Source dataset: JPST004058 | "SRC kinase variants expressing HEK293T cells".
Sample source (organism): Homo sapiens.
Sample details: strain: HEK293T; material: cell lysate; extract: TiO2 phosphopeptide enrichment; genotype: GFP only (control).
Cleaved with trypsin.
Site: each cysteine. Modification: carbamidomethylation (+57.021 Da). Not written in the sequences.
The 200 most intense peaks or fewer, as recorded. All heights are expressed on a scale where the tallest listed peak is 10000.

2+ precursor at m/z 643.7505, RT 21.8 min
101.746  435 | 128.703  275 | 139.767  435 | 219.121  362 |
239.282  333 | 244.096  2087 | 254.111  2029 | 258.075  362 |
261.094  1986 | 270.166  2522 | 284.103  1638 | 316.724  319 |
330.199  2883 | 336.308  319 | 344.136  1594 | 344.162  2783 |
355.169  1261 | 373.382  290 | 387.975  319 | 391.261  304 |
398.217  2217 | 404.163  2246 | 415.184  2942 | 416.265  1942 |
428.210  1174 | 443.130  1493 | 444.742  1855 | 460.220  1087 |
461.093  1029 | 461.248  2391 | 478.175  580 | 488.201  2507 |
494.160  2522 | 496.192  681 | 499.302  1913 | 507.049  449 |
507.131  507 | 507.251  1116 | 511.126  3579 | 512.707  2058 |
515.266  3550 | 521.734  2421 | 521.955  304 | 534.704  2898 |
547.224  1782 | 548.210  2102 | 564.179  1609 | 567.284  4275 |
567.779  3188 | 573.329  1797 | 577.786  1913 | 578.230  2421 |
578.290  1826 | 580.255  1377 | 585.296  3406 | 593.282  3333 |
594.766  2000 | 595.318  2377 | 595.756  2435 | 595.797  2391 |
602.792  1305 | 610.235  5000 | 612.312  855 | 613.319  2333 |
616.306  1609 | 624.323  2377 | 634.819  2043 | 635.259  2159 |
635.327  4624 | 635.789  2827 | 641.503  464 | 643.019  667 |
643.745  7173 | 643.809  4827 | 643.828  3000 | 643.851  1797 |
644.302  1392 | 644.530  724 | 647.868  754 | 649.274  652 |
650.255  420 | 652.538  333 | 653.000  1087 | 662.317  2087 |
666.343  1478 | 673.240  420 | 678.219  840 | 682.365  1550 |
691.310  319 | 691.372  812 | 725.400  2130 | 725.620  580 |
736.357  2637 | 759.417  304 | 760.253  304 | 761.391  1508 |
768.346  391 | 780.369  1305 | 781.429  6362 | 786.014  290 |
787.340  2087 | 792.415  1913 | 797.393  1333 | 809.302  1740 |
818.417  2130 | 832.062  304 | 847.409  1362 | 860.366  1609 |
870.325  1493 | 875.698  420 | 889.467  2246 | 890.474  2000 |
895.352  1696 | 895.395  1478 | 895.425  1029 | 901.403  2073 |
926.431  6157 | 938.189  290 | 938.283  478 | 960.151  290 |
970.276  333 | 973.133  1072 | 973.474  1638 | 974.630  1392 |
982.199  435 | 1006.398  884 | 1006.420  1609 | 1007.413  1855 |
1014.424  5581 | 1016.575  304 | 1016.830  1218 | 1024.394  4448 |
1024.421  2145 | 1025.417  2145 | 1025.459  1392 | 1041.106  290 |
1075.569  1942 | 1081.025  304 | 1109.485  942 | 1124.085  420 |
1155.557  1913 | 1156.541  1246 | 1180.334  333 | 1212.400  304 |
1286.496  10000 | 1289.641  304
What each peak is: 496.192 (y4); 610.235 (y5); 1024.421 (y9); 512.707 (y9++); 578.230 (y10++); 564.179 (b5); 398.217 (y4-H3PO4); 478.175 (y4-H2O); 682.365 (y7-H3PO4); 797.393 (y8-H3PO4); 926.431 (y9-H3PO4); 1006.398 (y9-H2O); 594.766 (parent-H3PO4++); 643.745 (parent++); 1286.496 (parent); 1025.417 (y9 isotope)
Candidates:
1. MMEDGINS[Phospho]PGR | probable, 90%
PTMs: phosphorylation on S8
Calculated monoisotopic mass: 1285.4832 Da
Matched intensity: 19%
Backbone bonds with an ion: 5 of 10
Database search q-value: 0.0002
Protein match: Isoform 3 of Hyccin (HYCC1, Q9BYI3-3)
Location: 406-416
Neutral mass: 1285.486 Da